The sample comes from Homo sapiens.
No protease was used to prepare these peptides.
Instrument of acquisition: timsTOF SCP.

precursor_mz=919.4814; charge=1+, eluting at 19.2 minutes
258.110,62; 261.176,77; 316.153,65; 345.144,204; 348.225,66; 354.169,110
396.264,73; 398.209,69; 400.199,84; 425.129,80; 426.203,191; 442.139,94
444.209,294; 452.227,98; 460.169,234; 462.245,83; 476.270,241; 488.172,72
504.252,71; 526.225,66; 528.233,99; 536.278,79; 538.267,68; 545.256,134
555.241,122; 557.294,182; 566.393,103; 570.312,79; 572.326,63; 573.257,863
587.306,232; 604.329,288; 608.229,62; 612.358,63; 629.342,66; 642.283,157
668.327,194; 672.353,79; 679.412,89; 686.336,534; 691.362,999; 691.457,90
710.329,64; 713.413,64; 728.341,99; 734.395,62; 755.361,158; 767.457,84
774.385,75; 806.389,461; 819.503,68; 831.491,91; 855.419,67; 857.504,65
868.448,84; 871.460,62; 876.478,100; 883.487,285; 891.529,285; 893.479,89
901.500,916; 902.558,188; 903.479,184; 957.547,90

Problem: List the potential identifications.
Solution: IDSQELSK (prob. 0.99)

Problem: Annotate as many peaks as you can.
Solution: [(691.362, "y6"), (573.257, "b5"), (686.336, "b6"), (806.389, "y7"), (444.209, "b4"), (604.329, "y5"), (476.270, "y4"), (460.169, "DSQE internal"), (587.306, "y5-NH3"), (345.144, "SQE internal"), (668.327, "b6-H2O"), (426.203, "b4-H2O"), (755.361, "b7-H2O"), (545.256, "a5"), (555.241, "b5-H2O"), (316.153, "b3"), (258.110, "QE internal")]

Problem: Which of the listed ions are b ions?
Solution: b3, b4, b5 and b6.

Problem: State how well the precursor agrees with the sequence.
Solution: The calculated m/z comes out at 919.4731, for an error of +9.0 ppm.

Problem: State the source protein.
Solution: Osteopontin (SPP1, P10451), residues 261 to 268.